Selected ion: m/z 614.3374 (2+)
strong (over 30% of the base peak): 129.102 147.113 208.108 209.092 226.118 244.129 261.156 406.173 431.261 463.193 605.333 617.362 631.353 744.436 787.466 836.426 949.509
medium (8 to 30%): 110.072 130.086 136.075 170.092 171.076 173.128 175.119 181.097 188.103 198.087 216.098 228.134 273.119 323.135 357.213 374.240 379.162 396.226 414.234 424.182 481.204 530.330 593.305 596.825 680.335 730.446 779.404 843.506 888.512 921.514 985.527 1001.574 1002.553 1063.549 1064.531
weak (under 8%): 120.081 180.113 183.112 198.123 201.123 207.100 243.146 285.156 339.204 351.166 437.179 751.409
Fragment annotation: 147.113: y(1); 261.156: y(2); 374.240: y(3); 431.261: y(4); 530.330: y(5); 617.362: y(6); 730.446: y(7); 787.466: y(8); 888.512: y(9); 1002.553: y(10); 226.118: b(2); 129.102: y(1)-H2O; 130.086: y(1)-NH3; 243.146: y(2)-H2O; 244.129: y(2)-NH3; 357.213: y(3)-NH3; 414.234: y(4)-NH3; 985.527: y(10)-NH3; 208.108: b(2)-H2O; 209.092: b(2)-NH3; 323.135: b(3)-NH3; 424.182: b(4)-NH3; 481.204: b(5)-NH3; 593.305: b(6)-H2O; 680.335: b(7)-H2O; 779.404: b(8)-H2O; 836.426: b(9)-H2O; 949.509: b(10)-H2O; 1063.549: b(11)-H2O; 1064.531: b(11)-NH3; 198.123: a(2); 605.333: p-H2O²⁺; 173.128: internal-IS-CO; 183.112: internal-IS-H2O; 188.103: internal-NT-CO; 198.087: internal-NT-H2O; 201.123: internal-IS; 216.098: internal-NT; 228.134: internal-LN; 273.119: internal-NTG; 285.156: internal-GLN
Ranked matches: {"QPNTGISVGLNK": "50%", "QPNTGLSVGLNK": "50%"}
Mass alone cannot separate the I and L versions.

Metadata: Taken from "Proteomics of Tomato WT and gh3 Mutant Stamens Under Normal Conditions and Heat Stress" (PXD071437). Taxon: Solanum lycopersicum. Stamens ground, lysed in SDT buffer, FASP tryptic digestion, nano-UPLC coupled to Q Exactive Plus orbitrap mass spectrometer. Digestion: trypsin.